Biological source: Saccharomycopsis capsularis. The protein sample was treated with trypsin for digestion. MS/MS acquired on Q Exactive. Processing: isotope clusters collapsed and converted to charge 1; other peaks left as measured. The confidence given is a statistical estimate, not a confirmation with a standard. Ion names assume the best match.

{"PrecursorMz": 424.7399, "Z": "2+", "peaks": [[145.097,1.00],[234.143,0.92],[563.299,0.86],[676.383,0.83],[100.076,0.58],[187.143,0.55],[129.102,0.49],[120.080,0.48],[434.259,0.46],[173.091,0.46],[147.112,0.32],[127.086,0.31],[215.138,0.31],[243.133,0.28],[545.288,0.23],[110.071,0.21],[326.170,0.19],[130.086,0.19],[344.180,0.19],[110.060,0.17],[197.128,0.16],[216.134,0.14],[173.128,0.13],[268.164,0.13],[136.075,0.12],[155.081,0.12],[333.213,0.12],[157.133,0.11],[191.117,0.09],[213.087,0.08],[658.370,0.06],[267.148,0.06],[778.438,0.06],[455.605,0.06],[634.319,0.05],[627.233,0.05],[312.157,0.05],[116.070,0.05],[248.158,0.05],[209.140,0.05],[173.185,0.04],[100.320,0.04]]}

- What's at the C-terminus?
  The residue is lysine (K).

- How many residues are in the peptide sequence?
  Number of residues: 8.

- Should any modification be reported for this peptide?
  No modification to report.

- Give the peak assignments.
  147.112 (y1 +K) | 234.143 (y2 +S) | 333.213 (y3 +V) | 434.259 (y4 +T) | 563.299 (y5 +E) | 676.383 (y6 +L) | 173.091 (b2 +AT) | 129.102 (y1-H2O) | 130.086 (y1-NH3) | 216.134 (y2-H2O) | 545.288 (y5-H2O) | 658.370 (y6-H2O) | 155.081 (b2-H2O) | 268.164 (b3-H2O) | 145.097 (a2) | 187.143 (internal-TL-CO) | 197.128 (internal-TL-H2O) | 215.138 (internal-TL) | 243.133 (internal-LE) | 326.170 (internal-TLE-H2O) | 344.180 (internal-TLE)

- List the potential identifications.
  1. ATLETVSK, high

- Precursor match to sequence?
  Referenced to the computed m/z of 424.7398, the error is +0.2 ppm.